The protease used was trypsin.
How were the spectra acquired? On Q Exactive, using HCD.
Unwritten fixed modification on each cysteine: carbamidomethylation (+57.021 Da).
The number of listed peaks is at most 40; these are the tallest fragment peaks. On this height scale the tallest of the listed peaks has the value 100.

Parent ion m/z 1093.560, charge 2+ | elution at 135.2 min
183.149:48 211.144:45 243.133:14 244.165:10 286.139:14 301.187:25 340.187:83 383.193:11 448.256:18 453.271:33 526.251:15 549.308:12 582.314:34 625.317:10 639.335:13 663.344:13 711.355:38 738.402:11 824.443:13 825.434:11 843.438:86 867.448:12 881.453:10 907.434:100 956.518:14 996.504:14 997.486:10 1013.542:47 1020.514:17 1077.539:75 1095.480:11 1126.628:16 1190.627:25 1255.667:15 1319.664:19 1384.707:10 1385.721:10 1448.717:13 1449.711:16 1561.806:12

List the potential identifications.
ADVPLELEEIGLPM(ox)NTFGPK
Confidence: 0.99

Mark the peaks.
y2 = 244.165; y3 = 301.187; y4 = 448.256; y5 = 549.308; y6 = 663.344; y8 = 907.434; y9 = 1020.514; y10 = 1077.539; y11 = 1190.627; y12 = 1319.664; y13 = 1448.717; y14 = 1561.806; b3 = 286.139; b4 = 383.193; b6 = 625.317; b7 = 738.402; b8 = 867.448; y8-CH4SO = 843.438; y9-CH4SO = 956.518; y10-CH4SO = 1013.542; y11-CH4SO = 1126.628; y12-CH4SO = 1255.667; y13-CH4SO = 1384.707; internal PL-CO = 183.149; internal PL = 211.144; internal LE = 243.133; internal PLE = 340.187; internal PLEL = 453.271; internal PLELE = 582.314; internal PLELEE = 711.355; y13-CH4SO M+1 = 1385.721; y13 M+1 = 1449.711